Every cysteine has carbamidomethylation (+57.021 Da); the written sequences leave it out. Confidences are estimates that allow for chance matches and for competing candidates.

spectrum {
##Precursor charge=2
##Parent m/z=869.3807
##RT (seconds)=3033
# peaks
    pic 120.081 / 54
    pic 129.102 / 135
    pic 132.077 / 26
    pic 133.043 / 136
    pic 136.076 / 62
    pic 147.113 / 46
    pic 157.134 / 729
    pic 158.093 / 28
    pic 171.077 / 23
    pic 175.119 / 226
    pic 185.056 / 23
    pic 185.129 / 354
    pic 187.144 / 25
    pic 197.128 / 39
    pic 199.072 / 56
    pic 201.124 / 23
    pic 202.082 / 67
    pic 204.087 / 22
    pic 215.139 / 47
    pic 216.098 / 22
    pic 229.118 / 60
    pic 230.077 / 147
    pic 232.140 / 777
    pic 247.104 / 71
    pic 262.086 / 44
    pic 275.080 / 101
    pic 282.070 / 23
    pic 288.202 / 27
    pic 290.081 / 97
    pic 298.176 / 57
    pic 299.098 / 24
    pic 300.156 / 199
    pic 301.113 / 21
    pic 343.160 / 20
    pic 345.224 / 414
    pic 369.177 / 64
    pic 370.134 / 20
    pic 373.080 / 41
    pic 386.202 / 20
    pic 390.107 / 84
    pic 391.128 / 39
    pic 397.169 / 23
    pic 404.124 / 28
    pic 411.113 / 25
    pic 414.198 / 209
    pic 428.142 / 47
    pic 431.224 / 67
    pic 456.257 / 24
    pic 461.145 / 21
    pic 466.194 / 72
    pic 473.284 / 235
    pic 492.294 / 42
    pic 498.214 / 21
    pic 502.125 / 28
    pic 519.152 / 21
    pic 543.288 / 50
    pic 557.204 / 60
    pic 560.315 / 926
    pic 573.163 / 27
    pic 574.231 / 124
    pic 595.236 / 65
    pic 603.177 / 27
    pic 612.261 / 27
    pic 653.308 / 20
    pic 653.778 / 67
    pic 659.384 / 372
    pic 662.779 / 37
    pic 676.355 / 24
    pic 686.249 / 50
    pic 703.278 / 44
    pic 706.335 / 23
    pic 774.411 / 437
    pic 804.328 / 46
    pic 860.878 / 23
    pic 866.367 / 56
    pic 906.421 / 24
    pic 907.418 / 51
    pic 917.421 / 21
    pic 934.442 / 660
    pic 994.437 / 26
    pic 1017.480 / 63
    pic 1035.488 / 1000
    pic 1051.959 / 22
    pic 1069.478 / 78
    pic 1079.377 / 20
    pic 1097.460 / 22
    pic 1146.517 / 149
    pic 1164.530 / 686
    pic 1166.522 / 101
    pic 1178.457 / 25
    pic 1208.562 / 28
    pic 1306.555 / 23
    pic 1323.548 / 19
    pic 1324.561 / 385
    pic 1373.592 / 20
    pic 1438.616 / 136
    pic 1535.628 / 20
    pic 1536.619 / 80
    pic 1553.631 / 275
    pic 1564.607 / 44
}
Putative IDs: {"AIDNCETCDVSQLGR": 0.99}
Formula: C67H112N22O28S2 | Explained intensity: 83% | Bond coverage: 13 of 14 | From protein: High cysteine membrane protein Group 1 (GL50803_0015317, A8BRY1) | Location: 1259-1273 | Precursor neutral mass: 1736.747 Da
Identified fragments: y(9) at 1035.49, y(5) at 560.32, y(2) at 232.14, a(2) at 157.13, y(10) at 1164.53, y(8) at 934.44, y(7) at 774.41, y(3) at 345.22, y(11) at 1324.56, y(6) at 659.38, b(2) at 185.13, y(13) at 1553.63, y(4) at 473.28, y(1) at 175.12, b(4) at 414.20, b(3) at 300.16, y(10)-H2O at 1146.52, int(DN) at 230.08, immonium C(cam) at 133.04, y(12) at 1438.62, b(5) at 574.23, int(NC) at 275.08, int(CE) at 290.08, int(DNC) at 390.11, y(13)-NH3 at 1536.62, y(11)-H2O^2 at 653.78, int(DN-CO) at 202.08, y(9)-H2O at 1017.48, int(ID) at 229.12, b(5)-NH3 at 557.20, b(6)-NH3 at 686.25, y(5)-NH3 at 543.29, int(TC) at 262.09, b(6) at 703.28, int(CET) at 391.13, y(11)^2 at 662.78, int(NCE) at 404.12, y(1)-NH3 at 158.09, y(4)-NH3 at 456.26, b(4)-NH3 at 397.17, int(ID-CO) at 201.12, y(11)-H2O at 1306.56, int(SQ) at 216.10, y(8)-NH3 at 917.42, int(DNCE) at 519.15, y(13)-H2O at 1535.63, int(IDN) at 343.16, a(4) at 386.20, b(9) at 1079.38

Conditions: The sample derives from Giardia lamblia ATCC 50803. Conditions of this sample: material: trophozoite cells; medium: TYI-S-33; strain: WB-C6; genotype: parental, metronidazole sensitive. Enzymatic digestion was performed using trypsin. Instrument: Q Exactive Plus (fragmentation by HCD).